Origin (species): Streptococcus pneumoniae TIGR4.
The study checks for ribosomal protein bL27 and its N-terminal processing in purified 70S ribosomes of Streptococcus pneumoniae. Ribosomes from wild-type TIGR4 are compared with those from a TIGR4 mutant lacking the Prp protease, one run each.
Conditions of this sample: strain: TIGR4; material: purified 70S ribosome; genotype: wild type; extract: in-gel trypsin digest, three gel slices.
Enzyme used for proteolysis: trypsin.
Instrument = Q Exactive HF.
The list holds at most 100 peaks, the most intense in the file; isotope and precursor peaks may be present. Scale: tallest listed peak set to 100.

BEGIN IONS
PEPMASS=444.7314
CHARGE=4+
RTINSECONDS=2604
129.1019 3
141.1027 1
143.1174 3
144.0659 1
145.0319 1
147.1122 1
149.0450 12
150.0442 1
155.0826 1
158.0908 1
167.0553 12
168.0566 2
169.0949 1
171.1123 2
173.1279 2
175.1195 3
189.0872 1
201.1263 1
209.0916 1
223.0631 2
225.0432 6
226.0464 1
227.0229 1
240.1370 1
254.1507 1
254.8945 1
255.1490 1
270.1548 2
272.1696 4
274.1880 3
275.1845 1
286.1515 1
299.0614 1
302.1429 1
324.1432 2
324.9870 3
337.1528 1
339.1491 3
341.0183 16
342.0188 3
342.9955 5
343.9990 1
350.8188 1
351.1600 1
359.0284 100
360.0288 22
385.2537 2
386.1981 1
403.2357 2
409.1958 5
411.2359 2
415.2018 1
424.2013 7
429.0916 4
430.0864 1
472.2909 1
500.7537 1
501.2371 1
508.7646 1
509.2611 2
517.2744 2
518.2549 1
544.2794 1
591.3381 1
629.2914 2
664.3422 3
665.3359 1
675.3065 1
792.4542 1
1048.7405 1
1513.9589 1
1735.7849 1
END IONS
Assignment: KEQQDLQNKFNEVR
How sure: 0.90
Alternatives: -
Modified residues: none; Calculated monoisotopic mass: 1774.8962 Da; Protein: Pneumococcal surface protein A (pspA, A0A0H2UMZ8); Protein positions: 142-155
Marked peaks:
* 175.1195 = y1+
* 664.3422 = y5+
* 274.1880 = y2+
* 517.2744 = y4+
* 629.2914 = b5+
* 509.2611 = y8-NH3++
* 403.2357 = y3+
* 508.7646 = y8-H2O++
* 240.1370 = b2-H2O+
* 158.0908 = y1-NH3+